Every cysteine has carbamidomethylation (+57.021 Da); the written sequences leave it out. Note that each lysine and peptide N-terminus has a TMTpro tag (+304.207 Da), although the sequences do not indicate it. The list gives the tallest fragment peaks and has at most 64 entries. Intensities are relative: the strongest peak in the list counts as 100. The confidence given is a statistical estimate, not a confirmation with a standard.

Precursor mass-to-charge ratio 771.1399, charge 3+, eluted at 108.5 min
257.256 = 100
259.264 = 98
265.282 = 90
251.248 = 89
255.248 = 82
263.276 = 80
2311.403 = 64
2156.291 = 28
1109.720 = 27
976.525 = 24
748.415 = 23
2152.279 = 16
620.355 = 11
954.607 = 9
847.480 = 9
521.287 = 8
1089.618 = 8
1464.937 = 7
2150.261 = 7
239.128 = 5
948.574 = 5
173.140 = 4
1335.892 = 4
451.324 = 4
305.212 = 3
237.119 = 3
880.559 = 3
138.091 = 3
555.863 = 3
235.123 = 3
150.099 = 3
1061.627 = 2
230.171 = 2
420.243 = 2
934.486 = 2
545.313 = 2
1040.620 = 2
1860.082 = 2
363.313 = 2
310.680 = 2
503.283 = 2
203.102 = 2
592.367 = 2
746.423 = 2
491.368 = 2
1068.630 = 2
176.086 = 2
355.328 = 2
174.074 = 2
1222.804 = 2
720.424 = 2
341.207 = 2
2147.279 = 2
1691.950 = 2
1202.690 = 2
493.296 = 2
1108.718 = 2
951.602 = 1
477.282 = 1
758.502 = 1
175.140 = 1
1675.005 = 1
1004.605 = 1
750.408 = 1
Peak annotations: y1 +K (451.32), y4 +PEK (1109.72), y5 +I (1222.80), y6 +L (1335.89), y7 +E (1464.94), b1 +D (420.24), b2 +T (521.29), b3 +V (620.36), b4 +Q (748.42), b5 +V (847.48), b6 +E (976.53), b7 +L (1089.62), b8 +I (1202.69), y9-NH3 (1675.01), b2-H2O (503.28), a2 (493.30), a3 (592.37), a4 (720.42), prec (2311.40)
Putative peptide: DTVQVELIPEKK (0.99)
PTMs: only the fixed ones
Backbone bonds with an ion: 9 of 11
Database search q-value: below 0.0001

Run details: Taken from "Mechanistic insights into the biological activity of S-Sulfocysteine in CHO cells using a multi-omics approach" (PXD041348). The sample is from Cricetulus griseus. Sample conditions: run type: fraction series; strain: CHO-K1 GS; material: cells; extract: tryptic peptides, high pH reversed-phase fraction; fraction: fraction 3. The sample was digested using trypsin. Source instrument: timsTOF Pro.